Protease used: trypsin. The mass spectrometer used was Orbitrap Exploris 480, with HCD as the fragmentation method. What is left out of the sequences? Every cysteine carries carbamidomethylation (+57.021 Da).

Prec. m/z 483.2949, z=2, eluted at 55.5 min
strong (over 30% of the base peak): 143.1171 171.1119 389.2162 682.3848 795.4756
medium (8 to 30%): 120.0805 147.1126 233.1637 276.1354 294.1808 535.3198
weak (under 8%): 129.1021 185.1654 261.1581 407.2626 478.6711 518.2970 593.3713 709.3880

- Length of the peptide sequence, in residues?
  8 residues long.

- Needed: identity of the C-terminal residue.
  K, that is, lysine.

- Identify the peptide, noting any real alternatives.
  AVLFQIFK (99%)

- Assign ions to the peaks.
  143.1171	a2
795.4756	y6
171.1119	b2
389.2162	LFQ internal
682.3848	y5
120.0805	immonium F
294.1808	y2
147.1126	y1
535.3198	y4
276.1354	FQ internal
233.1637	LF-CO internal
129.1021	y1-H2O
518.2970	y4-NH3
261.1581	LF internal
407.2626	y3

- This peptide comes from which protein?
  Telomere length regulation protein clk-2 (clk-2, Q95YE9), residues 14 to 21.